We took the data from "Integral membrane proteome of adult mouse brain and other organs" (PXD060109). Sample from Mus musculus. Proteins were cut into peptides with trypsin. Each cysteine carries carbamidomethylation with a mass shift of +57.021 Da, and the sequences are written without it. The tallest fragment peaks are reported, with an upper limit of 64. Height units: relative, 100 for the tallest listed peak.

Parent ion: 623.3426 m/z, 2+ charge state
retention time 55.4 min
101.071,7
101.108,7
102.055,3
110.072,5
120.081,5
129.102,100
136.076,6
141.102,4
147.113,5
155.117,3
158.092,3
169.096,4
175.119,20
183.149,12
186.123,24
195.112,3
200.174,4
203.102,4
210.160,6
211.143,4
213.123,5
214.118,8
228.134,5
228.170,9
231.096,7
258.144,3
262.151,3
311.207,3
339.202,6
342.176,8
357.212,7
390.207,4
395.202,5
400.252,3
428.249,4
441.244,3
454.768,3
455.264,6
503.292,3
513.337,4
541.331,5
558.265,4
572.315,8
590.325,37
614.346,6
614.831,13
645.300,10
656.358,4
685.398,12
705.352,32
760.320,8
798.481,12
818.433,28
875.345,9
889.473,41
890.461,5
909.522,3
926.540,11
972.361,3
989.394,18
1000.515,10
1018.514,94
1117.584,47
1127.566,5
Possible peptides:
  KVEALDSLQSR, probability 0.99
Chemical formula: C52H92N16O19
Calculated mass: 1244.6725 Da
Precursor error: -1.5 ppm
From protein: Mitofusin-2 (Mfn2, Q80U63)
Location: 720-730
Observed mass: 1244.671 Da
Labelled peaks:
175.12 y1
262.15 y2
390.21 y3
503.29 y4
590.33 y5
705.35 y6
818.43 y7
889.47 y8
1018.51 y9
1117.58 y10
228.17 b2
357.21 b3
428.25 b4
541.33 b5
656.36 b6
158.09 y1-NH3
572.32 y5-H2O
210.16 b2-H2O
211.14 b2-NH3
339.20 b3-H2O
101.11 a1
200.17 a2
400.25 a4
513.34 a5
614.83 precursor-NH3^2
101.07 imm Q
102.06 imm E